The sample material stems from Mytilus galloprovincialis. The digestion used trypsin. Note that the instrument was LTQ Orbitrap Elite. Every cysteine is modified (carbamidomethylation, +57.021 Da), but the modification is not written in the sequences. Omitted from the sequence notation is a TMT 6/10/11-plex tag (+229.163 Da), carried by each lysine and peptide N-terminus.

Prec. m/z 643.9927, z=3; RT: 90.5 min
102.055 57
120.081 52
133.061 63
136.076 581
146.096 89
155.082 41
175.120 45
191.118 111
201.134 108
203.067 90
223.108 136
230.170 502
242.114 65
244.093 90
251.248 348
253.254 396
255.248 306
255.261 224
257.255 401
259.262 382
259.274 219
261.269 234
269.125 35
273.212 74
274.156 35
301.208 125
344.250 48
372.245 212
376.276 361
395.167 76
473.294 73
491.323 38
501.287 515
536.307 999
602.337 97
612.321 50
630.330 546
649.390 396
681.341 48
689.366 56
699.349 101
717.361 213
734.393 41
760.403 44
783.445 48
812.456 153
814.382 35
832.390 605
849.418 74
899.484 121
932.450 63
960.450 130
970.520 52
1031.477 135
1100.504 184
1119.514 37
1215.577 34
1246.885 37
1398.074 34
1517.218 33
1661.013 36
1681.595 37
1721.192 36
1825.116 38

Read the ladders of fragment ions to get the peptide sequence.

The precursor's neutral mass is 1928.956 Da, given m/z 643.9927 and charge 3+.

y series, read from the C-terminus, beginning at water plus a proton (19.018):
y1 376.276: +357.258 = K(+229.16)
y2 536.307: +160.031 = C(+57.02)
y3 649.390: +113.083 = L/I
y4 812.456: +163.066 = Y
y5 899.484: +87.028 = S
y6 970.520: +71.036 = A
MH+ - last y ion: 959.44 = residues left unassigned

In the b series, reading runs from the N-terminus and begins at a proton (1.007):
b1 301.208: +300.201 = A with the terminal +229.16
b2 372.245: +71.037 = A
b3 501.287: +129.042 = E
b4 630.330: +129.043 = E
b5 717.361: +87.031 = S
b6 832.390: +115.029 = D
b7 960.450: +128.060 = Q
b8 1031.477: +71.027 = A

The peptide that matches is AAEESDQASYICK, with a calculated mass of 1928.956 Da. The steps do not tell L from I, so the letters chosen there are not shown by the ladders.

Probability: 99%
Ions assigned: y2 at 536.307 | b6 at 832.390 | immonium Y at 136.076 | b4 at 630.330 | b3 at 501.287 | tag ion at 230.170 | y3 at 649.390 | y1 at 376.276 | b5 at 717.361 | b2 at 372.245 | b9-H2O at 1100.504 | y4 at 812.456 | b8 at 1031.477 | b7 at 960.450 | b1 at 301.208 | y5 at 899.484 | b5-H2O at 699.349 | a4 at 602.337 | internal SD at 203.067 | internal DQ at 244.093 | a1 at 273.212 | a3 at 473.294 | a7 at 932.450 | immonium E at 102.055 | a5 at 689.366 | y6 at 970.520 | b4-H2O at 612.321 | a2 at 344.250 | b6-H2O at 814.382